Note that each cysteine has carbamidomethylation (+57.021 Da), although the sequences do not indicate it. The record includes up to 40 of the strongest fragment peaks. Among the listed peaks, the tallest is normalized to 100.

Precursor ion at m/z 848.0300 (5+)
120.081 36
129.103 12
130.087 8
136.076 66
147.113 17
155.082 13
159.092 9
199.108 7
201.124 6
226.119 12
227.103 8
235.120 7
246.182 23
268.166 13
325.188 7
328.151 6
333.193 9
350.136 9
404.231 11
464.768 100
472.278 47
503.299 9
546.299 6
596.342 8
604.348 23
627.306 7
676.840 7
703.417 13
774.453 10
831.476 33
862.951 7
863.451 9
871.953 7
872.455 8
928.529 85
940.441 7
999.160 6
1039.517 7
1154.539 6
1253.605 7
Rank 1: AN(deam)PTVTLFPPSSEELQANKATLVCLISDFYPGAVTVAWK
Probability correct: 0.30
Lower-ranked matches: ANPTVTLFPPSSEELQAN(deam)KATLVCLISDFYPGAVTVAWK (confidence 0.25); ANPTVTLFPPSSEELQANKATLVCLISDFYPGAVTVAWK as its M+1 isotope (confidence 0.20); ANPTVTLFPPSSEELQ(deam)ANKATLVCLISDFYPGAVTVAWK (confidence 0.10)
Peak annotations (best match):
- 464.77: y9 2+
- 928.53: y9
- 136.08: imm. Y
- 120.08: imm. F
- 831.48: y8
- 604.35: y5
- 147.11: y1
- 155.08: PG internal
- 703.42: y6
- 226.12: PGA internal
- 129.10: y1-H2O
- 404.23: y3
- 774.45: y7
- 333.19: y2
- 503.30: y4
- 159.09: imm. W
- 350.14: SDF internal
- 130.09: y1-NH3
- 325.19: PGAV internal
- 199.11: PT internal
- 201.12: TV internal
- 546.30: y10 2+

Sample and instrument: The sample was taken from Homo sapiens. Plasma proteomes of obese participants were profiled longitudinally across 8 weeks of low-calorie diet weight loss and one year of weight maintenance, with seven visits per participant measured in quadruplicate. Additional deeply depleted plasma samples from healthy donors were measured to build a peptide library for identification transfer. Enzyme: trypsin. The spectra were recorded with HCD fragmentation.